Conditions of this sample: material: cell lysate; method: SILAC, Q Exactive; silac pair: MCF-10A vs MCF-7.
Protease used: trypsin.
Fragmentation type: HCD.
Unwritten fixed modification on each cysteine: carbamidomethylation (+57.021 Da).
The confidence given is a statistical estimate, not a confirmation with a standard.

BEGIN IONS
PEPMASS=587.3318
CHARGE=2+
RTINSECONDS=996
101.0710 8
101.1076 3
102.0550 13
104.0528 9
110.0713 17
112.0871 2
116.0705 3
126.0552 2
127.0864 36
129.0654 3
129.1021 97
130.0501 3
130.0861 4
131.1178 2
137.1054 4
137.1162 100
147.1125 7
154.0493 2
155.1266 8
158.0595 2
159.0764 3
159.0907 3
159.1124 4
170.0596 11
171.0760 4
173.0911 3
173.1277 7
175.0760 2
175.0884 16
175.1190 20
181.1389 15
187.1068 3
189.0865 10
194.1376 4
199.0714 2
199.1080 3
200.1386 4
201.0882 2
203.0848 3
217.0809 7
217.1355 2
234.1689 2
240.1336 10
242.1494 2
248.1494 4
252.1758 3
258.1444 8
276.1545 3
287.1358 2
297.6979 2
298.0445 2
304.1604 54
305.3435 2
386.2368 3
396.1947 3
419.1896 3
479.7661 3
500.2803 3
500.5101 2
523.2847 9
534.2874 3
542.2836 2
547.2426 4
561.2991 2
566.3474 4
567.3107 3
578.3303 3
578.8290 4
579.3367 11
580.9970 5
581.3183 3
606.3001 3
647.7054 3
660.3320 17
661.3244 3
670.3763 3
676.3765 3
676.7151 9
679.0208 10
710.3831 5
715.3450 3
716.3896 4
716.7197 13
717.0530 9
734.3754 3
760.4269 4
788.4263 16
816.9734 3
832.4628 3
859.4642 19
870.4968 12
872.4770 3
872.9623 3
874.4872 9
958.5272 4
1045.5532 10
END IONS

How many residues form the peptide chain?
Its length is 10 residues.

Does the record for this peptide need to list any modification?
Modifications to report: none.

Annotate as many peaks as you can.
101.07 (immonium Q), 101.11 (a1), 102.06 (immonium E), 112.09 (immonium R-NH3), 175.12 (y1), 199.11 (b2-NH3), 240.13 (int. SVA-H2O), 258.14 (int. SVA), 287.14 (y2-NH3), 304.16 (y2), 386.24 (b4), 419.19 (y3), 479.77 (y8^2), 500.28 (b9^2), 523.28 (y9^2), 547.24 (y4), 578.33 (parent-H2O^2), 578.83 (parent-NH3^2), 660.33 (y5), 788.43 (y6), 859.46 (y7), 870.50 (b8), 958.53 (y8), 1045.55 (y9)

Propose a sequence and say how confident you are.
KSVAKLQDER
How sure: secure, 99%
Not ruled out: none found

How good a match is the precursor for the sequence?
The calculated m/z equals 587.3329; accordingly, the error equals -1.9 ppm.

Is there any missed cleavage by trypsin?
Count: 2. Location: after K1 and K5.

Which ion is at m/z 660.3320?
The peak at m/z 660.3320 is y5: the last 5 residues (LQDER), charge 1+.